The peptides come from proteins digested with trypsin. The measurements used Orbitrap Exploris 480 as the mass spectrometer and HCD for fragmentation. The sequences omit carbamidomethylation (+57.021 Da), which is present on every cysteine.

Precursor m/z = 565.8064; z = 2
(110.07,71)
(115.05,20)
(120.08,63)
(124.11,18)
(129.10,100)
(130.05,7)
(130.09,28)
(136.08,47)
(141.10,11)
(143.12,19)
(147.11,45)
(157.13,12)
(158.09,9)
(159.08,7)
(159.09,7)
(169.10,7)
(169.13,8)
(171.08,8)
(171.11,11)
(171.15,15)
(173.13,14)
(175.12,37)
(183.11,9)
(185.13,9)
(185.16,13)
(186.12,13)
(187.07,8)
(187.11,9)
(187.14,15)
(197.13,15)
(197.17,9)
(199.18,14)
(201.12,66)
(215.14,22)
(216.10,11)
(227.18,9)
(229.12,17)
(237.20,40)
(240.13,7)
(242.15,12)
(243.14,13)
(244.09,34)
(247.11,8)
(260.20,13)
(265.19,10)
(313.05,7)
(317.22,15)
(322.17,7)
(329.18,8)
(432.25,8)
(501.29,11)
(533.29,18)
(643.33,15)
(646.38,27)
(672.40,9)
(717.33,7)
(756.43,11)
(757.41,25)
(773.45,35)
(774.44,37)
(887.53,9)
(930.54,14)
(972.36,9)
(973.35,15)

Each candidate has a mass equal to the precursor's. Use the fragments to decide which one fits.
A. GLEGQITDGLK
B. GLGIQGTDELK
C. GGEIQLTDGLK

Option C. Match counts for b and y ions: 8 for A, 3 for B and 10 for C.

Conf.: confident
Peak assignments:
mz,ion
147.11,y1
260.20,y2
317.22,y3
432.25,y4
533.29,y5
646.38,y6
774.44,y7
887.53,y8
115.05,b2
244.09,b3
129.10,y1-H2O
130.09,y1-NH3
756.43,y7-H2O
757.41,y7-NH3
216.10,a3